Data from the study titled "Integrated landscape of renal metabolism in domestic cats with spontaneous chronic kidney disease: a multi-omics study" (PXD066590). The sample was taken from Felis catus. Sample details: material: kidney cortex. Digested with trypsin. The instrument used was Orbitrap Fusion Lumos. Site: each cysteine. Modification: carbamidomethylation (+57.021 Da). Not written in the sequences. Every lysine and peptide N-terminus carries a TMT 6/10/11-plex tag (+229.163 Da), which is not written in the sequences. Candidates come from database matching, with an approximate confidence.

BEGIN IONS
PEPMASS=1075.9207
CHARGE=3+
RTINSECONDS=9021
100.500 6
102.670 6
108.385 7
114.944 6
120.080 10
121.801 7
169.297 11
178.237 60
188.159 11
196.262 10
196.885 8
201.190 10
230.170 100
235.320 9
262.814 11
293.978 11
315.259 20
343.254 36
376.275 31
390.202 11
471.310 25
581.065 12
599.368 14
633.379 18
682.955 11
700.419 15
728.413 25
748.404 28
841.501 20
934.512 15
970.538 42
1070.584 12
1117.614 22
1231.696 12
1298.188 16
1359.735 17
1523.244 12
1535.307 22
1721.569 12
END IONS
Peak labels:
y1	376.275
y3	633.379
y4	748.404
b1	343.254
b2	471.310
b3	599.368
b4	728.413
b5	841.501
b6	970.538
b7	1117.614
b9	1359.735
a1	315.259
a4	700.419
int. LEF	390.202
Imm-F	120.080
tag ion	230.170
Proposed sequence: LQQELEFLEVQEEYIKDEQK
Confidence: near certain, 99%
Elemental formula: C137[13C]12H236N29[15N]3O46 | Precursor mass error: -0.7 ppm | Bonds covered: 11 of 19 | Source protein: AAA+ ATPase domain-containing protein (PSMC4, A0ABI8AID0) | Measured neutral mass: 3224.740 Da | Order not shown by the fragments: L8-E9, V10-K16, E18-Q19